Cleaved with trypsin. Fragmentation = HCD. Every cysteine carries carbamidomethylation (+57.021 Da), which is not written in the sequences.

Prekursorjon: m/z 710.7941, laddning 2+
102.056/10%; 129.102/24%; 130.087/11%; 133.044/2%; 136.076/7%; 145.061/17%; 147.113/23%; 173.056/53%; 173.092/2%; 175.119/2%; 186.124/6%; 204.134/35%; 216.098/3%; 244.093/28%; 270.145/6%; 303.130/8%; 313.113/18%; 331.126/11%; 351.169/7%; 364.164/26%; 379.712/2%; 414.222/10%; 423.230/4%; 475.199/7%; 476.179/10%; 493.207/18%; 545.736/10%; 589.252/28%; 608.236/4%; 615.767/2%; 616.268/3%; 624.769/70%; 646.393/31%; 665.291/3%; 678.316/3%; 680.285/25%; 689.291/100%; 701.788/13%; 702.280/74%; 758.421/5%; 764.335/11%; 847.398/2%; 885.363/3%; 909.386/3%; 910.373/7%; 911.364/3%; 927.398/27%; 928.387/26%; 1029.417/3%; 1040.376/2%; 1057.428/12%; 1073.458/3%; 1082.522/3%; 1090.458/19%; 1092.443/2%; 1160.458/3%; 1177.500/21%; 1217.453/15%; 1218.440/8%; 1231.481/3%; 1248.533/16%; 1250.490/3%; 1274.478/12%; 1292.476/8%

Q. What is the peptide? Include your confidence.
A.
- (+43.01)-EASYYRDECGK, probability 0.99

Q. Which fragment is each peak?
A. 702.280 prec-NH3^2, 624.769 y10^2, 173.056 b1, 204.134 y2, 244.093 b2, 589.252 y9^2, 927.398 y7, 364.164 y3, 928.387 b7, 129.102 y1-H2O, 147.113 y1, 1177.500 y9, 1090.458 y8, 493.207 y4, 313.113 b3-H2O, 145.061 a1, 1248.533 y10, 1217.453 b9, 701.788 prec-H2O^2, 1274.478 b10, 1057.428 b8, 331.126 b3, 764.335 y6, 130.087 y1-NH3, 545.736 y8^2, 102.056 E immonium, 476.179 b4-H2O, 303.130 a3, 136.076 Y immonium, 910.373 b7-H2O, 475.199 y4-H2O, 186.124 y2-H2O, 608.236 y5, 616.268 y10-H2O^2 M+1, 1160.458 y9-NH3, 216.098 a2, 909.386 y7-H2O, 133.044 C(cam) immonium, 615.767 y10-H2O^2

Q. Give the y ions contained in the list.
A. y1, y2, y3, y4, y5, y6, y7, y8, y9 and y10.

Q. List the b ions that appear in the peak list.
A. b1, b2, b3, b7, b8, b9 and b10.

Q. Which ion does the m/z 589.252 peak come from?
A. m/z 589.252 is due to y9^2, that is, the last 9 residues (SYYRDECGK), charge 2+.

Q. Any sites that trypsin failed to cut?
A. The count is 1, after R6.